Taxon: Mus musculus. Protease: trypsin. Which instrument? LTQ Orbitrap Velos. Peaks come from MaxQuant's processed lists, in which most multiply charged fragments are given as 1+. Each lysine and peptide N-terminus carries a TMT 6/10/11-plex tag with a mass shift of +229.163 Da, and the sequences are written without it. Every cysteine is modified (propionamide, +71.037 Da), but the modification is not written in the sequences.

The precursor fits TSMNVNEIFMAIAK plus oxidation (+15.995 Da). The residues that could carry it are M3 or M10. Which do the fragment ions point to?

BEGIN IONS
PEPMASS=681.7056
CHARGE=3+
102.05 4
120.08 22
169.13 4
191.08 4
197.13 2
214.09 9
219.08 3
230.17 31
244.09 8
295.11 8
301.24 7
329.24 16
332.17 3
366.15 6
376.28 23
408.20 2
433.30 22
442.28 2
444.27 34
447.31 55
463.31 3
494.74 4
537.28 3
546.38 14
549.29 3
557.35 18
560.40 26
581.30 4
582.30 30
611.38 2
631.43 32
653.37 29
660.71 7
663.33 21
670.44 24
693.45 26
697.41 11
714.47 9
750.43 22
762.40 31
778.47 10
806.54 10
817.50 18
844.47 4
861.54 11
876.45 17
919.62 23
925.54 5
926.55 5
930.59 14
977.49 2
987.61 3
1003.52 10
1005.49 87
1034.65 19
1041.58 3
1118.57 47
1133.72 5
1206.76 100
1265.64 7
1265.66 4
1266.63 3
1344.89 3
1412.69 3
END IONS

The site that agrees with b5 at 762.40, b7 at 1005.49 and b8 at 1118.57 is M10 and not M3. The modification sits at M10, so the peptide is TSMNVNEIFM[+15.9949]AIAK.

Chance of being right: 0.99
Ions assigned: 102.05: immonium E, 120.08: immonium F, 230.17: whole tag, 366.15: FM[+15.9949]A internal, 376.28: y1, 408.20: IFM[+15.9949] internal, 447.31: y2, 549.29: b3, 560.40: y3, 631.43: y4, 663.33: b4, 714.47: y5-CH4SO, 762.40: b5, 778.47: y5, 861.54: y6-CH4SO, 876.45: b6, 925.54: y6, 926.55: y6 iso1, 977.49: a7, 1005.49: b7, 1118.57: b8, 1265.64: b9